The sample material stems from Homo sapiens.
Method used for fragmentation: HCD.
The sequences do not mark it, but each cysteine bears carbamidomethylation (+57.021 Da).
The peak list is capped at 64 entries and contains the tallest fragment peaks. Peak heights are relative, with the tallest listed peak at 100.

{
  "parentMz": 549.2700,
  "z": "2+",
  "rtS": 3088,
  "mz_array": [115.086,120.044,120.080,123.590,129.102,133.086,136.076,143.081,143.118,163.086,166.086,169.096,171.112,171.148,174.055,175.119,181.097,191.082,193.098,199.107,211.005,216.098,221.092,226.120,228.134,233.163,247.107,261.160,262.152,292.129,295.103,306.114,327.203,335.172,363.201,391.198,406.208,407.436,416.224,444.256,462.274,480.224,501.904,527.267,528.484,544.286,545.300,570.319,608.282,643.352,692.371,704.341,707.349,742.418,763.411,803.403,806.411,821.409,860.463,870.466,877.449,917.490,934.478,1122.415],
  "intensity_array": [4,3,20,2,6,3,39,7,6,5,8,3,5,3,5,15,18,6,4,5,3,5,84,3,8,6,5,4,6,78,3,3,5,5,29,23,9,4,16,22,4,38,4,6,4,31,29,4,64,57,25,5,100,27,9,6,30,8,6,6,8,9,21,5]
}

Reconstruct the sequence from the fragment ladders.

Precursor m/z 549.2700, charge 2+, neutral mass 1096.525 Da.

Here is the y series, read from the C-terminus and starting from water plus a proton (19.018):
y1 175.119: +156.101 = R
y2 262.152: +87.033 = S
y4 480.224: +218.072 = a gap, perhaps A + M(+15.99), or M + S
y5 608.282: +128.058 = Q
y6 707.349: +99.067 = V
y7 806.411: +99.062 = V
y8 877.449: +71.038 = A
y9 934.478: +57.029 = G
From the last y ion up to MH+: 163.05 = Y

b fragments, read from the N-terminus, starting with one proton (1.007):
b2 221.092: +220.085 = a gap, perhaps G + Y
b3 292.129: +71.037 = A
b4 391.198: +99.069 = V

These singly charged ions give only part of the sequence: YGAVVQ[218.072]SR.

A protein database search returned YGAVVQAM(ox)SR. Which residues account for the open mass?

Gap 218.072 -> AM(ox) (218.073)
The whole peptide comes to 1096.534 Da, against 1096.525 measured.

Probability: 90%
Interpreted peaks: 136.08: Y immonium; 143.12: internal AV-CO; 171.11: internal AV; 175.12: y1; 193.10: a2; 221.09: b2; 228.13: internal VQ; 262.15: y2; 292.13: b3; 306.11: internal AM(ox)S; 327.20: internal VVQ; 363.20: a4; 391.20: b4; 416.22: y4-CH4SO; 480.22: y4; 544.29: y5-CH4SO; 608.28: y5; 643.35: y6-CH4SO; 707.35: y6; 742.42: y7-CH4SO; 806.41: y7; 877.45: y8; 934.48: y9